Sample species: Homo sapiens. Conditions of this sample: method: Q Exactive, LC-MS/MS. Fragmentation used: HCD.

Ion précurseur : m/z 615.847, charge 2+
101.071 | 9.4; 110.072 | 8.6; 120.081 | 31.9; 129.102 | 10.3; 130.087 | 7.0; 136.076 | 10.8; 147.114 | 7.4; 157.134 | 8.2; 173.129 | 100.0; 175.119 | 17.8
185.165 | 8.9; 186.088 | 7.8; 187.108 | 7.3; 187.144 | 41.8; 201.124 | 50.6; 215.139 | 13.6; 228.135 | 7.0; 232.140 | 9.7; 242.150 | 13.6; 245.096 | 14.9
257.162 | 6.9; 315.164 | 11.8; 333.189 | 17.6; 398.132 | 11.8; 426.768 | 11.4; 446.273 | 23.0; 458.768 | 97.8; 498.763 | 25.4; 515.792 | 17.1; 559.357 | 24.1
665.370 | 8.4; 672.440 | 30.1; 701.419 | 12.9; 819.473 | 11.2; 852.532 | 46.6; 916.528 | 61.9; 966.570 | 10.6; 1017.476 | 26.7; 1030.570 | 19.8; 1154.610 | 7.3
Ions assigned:
mz,ion
173.13,a2
175.12,y1
187.14,internal LT-CO
201.12,b2
215.14,internal LT
228.14,internal IN
232.14,y2
245.10,internal PM[Oxidation]
315.16,b3
333.19,y3
426.77,y8-CH4SO++
446.27,y4
458.77,y8++
515.79,y9++
559.36,y5
672.44,y6
819.47,y7
852.53,y8-CH4SO
916.53,y8
966.57,y9-CH4SO
1030.57,y9
Assignment: SINPM[Oxidation]LLLTGR [99%]
Calculated monoisotopic mass: 1229.6802 Da
Backbone bonds with an ion: 9 of 10
Measured neutral mass: 1229.679 Da